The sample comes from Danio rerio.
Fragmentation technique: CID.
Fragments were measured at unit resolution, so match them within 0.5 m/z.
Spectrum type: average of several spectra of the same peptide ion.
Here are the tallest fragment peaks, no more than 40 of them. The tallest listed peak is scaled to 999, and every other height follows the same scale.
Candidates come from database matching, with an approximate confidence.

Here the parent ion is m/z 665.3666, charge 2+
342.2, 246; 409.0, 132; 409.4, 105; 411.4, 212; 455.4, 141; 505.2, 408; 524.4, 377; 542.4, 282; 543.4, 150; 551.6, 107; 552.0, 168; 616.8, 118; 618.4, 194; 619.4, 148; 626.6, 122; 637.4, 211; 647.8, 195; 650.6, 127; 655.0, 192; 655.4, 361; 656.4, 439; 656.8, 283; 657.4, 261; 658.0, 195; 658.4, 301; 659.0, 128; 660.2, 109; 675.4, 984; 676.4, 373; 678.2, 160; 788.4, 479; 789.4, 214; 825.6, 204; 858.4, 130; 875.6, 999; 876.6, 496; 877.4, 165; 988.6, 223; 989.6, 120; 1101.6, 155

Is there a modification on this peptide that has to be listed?
No.

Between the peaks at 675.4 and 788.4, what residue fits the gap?
Observed 113.0, residue mass 113.1, matched to leucine or isoleucine (L/I).

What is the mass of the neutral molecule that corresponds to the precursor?
The m/z less the proton mass (1.00728), all multiplied by 2, is 1328.719 Da.

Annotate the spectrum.
m/z 505.2: y4
m/z 618.4: y5
m/z 675.4: y6
m/z 788.4: y7
m/z 875.6: y8
m/z 988.6: y9
m/z 1101.6: y10
m/z 551.6: y10²⁺
m/z 342.2: b3
m/z 455.4: b4
m/z 542.4: b5
m/z 655.4: b6
m/z 825.6: b8
m/z 858.4: y8-NH3
m/z 524.4: b5-H2O
m/z 637.4: b6-H2O
m/z 656.4: parent-H2O²⁺
m/z 676.4: y6+i
m/z 789.4: y7+i
m/z 876.6: y8+i
m/z 989.6: y9+i

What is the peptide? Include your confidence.
LDLLSLGLNEDK
Estimated confidence: secure, 99%

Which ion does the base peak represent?
The peak at m/z 875.6 is assigned to y8, which represents the last 8 residues (SLGLNEDK), charge 1+.

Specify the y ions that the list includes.
y4, y5, y6, y7, y8, y9 and y10.

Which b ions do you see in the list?
b3, b4, b5, b6 and b8.